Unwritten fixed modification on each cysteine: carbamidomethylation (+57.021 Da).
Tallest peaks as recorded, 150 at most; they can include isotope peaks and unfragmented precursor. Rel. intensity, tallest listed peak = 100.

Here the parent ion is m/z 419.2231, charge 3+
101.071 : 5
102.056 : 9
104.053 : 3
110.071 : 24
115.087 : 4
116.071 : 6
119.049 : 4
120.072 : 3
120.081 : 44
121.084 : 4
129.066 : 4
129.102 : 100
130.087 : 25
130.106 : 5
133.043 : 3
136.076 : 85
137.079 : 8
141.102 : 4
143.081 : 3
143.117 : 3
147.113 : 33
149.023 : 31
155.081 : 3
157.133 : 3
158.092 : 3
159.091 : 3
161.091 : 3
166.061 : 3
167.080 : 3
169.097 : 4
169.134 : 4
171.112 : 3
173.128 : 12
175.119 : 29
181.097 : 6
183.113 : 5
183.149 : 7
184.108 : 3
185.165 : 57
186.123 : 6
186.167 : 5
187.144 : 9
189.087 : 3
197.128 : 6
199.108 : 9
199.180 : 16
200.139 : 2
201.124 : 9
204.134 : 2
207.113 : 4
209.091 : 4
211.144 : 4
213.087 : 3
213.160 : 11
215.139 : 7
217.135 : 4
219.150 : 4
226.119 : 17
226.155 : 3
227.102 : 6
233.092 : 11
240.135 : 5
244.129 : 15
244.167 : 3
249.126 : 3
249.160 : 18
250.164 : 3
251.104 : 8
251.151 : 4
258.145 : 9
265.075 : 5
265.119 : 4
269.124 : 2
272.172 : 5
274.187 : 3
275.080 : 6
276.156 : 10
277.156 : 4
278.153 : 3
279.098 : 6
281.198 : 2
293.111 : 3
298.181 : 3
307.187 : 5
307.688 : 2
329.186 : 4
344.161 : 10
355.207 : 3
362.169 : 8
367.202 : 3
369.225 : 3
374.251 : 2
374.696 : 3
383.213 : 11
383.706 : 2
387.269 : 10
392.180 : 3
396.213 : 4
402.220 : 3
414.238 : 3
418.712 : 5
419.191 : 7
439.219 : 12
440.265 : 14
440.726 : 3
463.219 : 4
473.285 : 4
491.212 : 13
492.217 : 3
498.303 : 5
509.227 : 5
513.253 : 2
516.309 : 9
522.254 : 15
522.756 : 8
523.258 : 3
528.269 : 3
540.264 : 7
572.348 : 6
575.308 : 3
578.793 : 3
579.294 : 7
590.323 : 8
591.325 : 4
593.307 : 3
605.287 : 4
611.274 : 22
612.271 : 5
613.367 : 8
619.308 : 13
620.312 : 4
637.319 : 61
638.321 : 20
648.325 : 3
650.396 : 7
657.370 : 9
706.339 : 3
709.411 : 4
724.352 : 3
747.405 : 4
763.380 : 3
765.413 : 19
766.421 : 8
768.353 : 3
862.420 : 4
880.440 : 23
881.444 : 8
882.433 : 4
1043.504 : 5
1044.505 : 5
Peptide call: VLYDKPTYEK - very strong, 99%
Modified residues: none; Calculated monoisotopic mass: 1254.6496 Da; Precursor error: -1.7 ppm; Protein match: 40S ribosomal protein S25 (DPMN_079627, A0A9D3YTG2); Residues: 47-56; Measured neutral mass: 1254.647 Da; Termini: one end was not made by the enzyme; Stretches of unproven order: none
Peak labels:
102.056	imm. E
129.102	y1-H2O
130.087	y1-NH3
130.106	y1-H2O isotope
136.076	imm. Y
137.079	imm. Y isotope
147.113	y1
185.165	a2
186.167	a2 isotope
213.160	b2
258.145	y2-H2O
276.156	y2
344.161	int. PTY-H2O
362.169	int. PTY
374.696	y6-NH3++
383.213	y6++
392.180	int. LYD
439.219	y3
440.726	y7++
491.212	int. PTYE
492.217	int. PTYE isotope
513.253	y8-H2O++
522.254	y8++
522.756	y8++ isotope
523.258	y8++ 2nd isotope
540.264	y4
578.793	y9++
619.308	y5-H2O
620.312	y5-H2O isotope
637.319	y5
638.321	y5 isotope
747.405	y6-H2O
765.413	y6
766.421	y6 isotope
880.440	y7
881.444	y7 isotope
1043.504	y8
1044.505	y8 isotope

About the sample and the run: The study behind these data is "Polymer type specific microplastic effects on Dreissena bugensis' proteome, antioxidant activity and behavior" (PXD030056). Organism(s): Dreissena rostriformis bugensis. Conditions of this sample: material: digestive gland. Digestion enzyme: trypsin. Analysis was carried out on Q Exactive HF-X.